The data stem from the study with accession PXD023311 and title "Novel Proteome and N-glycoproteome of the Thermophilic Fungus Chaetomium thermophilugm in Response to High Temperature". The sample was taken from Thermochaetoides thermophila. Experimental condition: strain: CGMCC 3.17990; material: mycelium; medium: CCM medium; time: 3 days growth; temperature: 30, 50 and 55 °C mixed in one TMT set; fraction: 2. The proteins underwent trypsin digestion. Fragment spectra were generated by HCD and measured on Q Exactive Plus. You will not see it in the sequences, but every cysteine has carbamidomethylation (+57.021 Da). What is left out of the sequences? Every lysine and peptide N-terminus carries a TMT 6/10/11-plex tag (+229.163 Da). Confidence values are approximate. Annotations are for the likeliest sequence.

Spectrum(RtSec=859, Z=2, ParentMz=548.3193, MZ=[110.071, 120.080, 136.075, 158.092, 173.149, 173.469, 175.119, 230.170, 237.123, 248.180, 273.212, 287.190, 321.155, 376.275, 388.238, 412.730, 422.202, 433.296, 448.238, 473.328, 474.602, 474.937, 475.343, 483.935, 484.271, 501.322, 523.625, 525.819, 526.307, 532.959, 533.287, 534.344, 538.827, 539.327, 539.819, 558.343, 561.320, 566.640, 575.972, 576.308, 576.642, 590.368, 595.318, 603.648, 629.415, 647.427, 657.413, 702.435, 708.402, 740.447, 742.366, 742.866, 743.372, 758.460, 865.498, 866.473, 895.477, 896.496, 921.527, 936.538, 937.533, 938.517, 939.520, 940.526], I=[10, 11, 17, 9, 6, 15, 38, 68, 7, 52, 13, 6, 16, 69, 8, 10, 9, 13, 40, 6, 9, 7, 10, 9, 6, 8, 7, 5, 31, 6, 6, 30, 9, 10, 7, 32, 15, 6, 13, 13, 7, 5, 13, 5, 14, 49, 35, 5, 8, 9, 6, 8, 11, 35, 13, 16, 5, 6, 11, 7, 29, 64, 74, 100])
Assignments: 175.119: y1 +R | 595.318: y5 | 708.402: y6 +I | 287.190: b1 +G | 388.238: b2 +T | 501.322: b3 +I | 558.343: b4 +G | 657.413: b5 +V | 758.460: b6 +T | 921.527: b7 +Y | 158.092: y1-NH3 | 321.155: y2-NH3 | 422.202: y3-NH3 | 740.447: b6-H2O | 473.328: a3 | 629.415: a5 | 136.075: imm Y | 230.170: whole tag
Rank 1: GTIGVTYR
Estimated confidence: near certain, 99%
Calculated mass: 1094.6287 Da
Precursor mass error: -4.2 ppm
Explained intensity: 29%
Measured neutral mass: 1094.624 Da
Order not fixed by the main ion series: none